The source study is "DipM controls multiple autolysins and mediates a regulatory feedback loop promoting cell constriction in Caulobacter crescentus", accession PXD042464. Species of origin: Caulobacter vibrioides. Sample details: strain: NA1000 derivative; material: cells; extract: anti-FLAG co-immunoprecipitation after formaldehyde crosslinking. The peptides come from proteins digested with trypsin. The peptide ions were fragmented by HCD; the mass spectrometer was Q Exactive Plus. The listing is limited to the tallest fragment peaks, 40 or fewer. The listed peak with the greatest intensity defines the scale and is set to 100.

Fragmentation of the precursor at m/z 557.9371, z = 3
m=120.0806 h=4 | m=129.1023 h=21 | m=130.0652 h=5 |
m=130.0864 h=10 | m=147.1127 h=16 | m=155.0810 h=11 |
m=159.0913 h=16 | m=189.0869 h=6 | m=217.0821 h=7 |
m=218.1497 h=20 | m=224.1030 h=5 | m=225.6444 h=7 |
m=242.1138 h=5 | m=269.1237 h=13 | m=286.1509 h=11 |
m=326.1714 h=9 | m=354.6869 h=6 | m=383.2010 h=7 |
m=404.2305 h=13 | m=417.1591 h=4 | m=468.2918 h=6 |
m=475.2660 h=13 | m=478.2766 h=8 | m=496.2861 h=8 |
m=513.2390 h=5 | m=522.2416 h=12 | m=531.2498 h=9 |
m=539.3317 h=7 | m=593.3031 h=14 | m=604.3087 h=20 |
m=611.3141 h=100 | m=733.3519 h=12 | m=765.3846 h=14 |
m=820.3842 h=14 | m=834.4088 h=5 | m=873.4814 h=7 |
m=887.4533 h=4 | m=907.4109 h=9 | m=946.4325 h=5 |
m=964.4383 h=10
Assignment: ERPIDPGSSEEAWAK
Confidence: 99%
Mods: none; Molecular formula: C72H110N20O26; Share of listed intensity explained: 92%; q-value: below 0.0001; From protein: Peptidoglycan-associated lipoprotein (pal, A0A0H3CC28); Location: 161-175; Taxon: Caulobacter vibrioides; Order taken from the database: E1-R2
Annotation: [(611.3141, "b5"), (129.1023, "y1-H2O"), (218.1497, "y2"), (604.3087, "y5"), (159.0913, "W immonium"), (147.1127, "y1"), (820.3842, "y7"), (593.3031, "b5-H2O"), (765.3846, "b7"), (475.2660, "y4"), (404.2305, "y3"), (269.1237, "b2-NH3"), (733.3519, "y6"), (522.2416, "y10-H2O++"), (155.0810, "int PG"), (286.1509, "b2"), (964.4383, "y9"), (130.0864, "y1-NH3"), (326.1714, "int PID"), (907.4109, "y8"), (531.2498, "y10++"), (496.2861, "b4"), (478.2766, "b4-H2O"), (383.2010, "b3"), (217.0821, "int SE"), (189.0869, "int SE-CO"), (468.2918, "a4"), (354.6869, "b6++"), (242.1138, "int PGS"), (946.4325, "y9-H2O"), (834.4088, "b8-H2O"), (224.1030, "int PGS-H2O"), (417.1591, "int SEEA")]